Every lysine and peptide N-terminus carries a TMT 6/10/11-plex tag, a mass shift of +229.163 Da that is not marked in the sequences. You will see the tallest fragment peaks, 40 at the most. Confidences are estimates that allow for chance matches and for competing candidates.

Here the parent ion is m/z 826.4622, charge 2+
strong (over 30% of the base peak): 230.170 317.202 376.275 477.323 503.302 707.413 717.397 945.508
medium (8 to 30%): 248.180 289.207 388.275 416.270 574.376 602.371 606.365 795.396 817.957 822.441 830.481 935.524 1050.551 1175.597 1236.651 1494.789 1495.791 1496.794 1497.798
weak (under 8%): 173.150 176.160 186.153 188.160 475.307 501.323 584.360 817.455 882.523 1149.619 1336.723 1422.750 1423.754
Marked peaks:
376.275,y1 +K
477.323,y2 +T
606.365,y3 +E
707.413,y4 +T
822.441,y5 +D
935.524,y6 +I
1050.551,y7 +D
1149.619,y8 +V
1236.651,y9 +S
317.202,b1 +S
416.270,b2 +V
503.302,b3 +S
602.371,b4 +V
717.397,b5 +D
830.481,b6 +I
945.508,b7 +D
1175.597,b9 +TE
584.360,b4-H2O
289.207,a1
388.275,a2
475.307,a3
574.376,a4
817.455,precursor-H2O^2
230.170,intact tag
817.957,precursor-H2O^2 isotope
Top hit: SVSVDIDTETK
Assignment confidence: 0.99
Chemical formula: C65[13C]8H124N14[15N]2O26
Calculated monoisotopic mass: 1650.9082 Da
Explained intensity: 80%
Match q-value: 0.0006
Protein match: Muscle-specific protein 300 kDa, isoform G (Msp300, M9MRJ4)
Protein's organism: Drosophila melanogaster
Observed mass: 1650.910 Da
Order not shown by the fragments: none

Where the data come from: organism=Drosophila melanogaster. Experimental condition: run type: fraction series; strain: w1118; material: thorax (skeletal muscle), male; mixed conditions: age 1 week and 8 weeks; fraction: 7. Enzyme: trypsin. Instrument: Orbitrap Fusion; fragmentation: HCD.